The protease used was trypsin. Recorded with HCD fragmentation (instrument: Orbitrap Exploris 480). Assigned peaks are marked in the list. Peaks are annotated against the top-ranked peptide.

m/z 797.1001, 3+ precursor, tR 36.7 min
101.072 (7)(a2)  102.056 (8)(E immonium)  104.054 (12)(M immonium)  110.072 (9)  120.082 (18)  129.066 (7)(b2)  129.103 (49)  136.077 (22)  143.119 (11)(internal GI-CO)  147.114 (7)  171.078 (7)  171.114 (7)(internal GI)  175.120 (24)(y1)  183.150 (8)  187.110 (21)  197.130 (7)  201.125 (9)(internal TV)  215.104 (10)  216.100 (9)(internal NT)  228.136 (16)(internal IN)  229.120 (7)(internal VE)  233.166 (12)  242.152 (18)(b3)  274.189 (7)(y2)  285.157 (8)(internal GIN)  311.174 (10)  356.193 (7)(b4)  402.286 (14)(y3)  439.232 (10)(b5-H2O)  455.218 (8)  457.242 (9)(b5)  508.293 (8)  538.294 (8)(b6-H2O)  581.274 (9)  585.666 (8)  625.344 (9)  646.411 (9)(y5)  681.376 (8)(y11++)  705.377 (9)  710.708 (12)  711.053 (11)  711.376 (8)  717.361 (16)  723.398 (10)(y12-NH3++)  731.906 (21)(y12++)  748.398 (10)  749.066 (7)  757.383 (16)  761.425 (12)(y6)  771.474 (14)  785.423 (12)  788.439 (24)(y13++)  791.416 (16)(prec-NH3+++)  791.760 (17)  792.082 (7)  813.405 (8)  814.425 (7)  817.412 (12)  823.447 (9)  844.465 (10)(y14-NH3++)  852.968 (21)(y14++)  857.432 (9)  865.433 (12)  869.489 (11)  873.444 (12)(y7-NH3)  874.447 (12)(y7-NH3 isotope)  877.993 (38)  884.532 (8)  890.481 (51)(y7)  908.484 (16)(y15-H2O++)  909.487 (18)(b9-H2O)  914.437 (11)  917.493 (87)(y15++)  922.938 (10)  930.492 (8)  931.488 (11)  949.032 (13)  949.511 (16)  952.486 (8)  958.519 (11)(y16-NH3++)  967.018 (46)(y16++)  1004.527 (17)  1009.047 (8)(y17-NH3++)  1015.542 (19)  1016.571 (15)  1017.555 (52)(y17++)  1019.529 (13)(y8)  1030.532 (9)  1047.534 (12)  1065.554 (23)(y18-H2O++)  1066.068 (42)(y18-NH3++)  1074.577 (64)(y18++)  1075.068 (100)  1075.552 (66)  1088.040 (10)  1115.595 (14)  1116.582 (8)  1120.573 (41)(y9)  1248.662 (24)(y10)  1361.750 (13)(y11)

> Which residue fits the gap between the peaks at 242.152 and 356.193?
The two peaks differ by 114.041; this matches asparagine (N), residue mass 114.043.

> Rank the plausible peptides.
  AGINTVEELTLKTEEDMIKVR (near certain, 99%)

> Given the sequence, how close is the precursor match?
Using the theoretical m/z of 797.0930, one obtains an error of +9.0 ppm.

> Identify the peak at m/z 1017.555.
You are looking at y17++ at m/z 1017.555, which corresponds to the last 17 residues (TVEELTLKTEEDMIKVR), charge 2+.

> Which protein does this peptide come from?
DNA-directed RNA polymerase subunit alpha (rpoA, A0A8S0W1Z5), residues 269 to 289.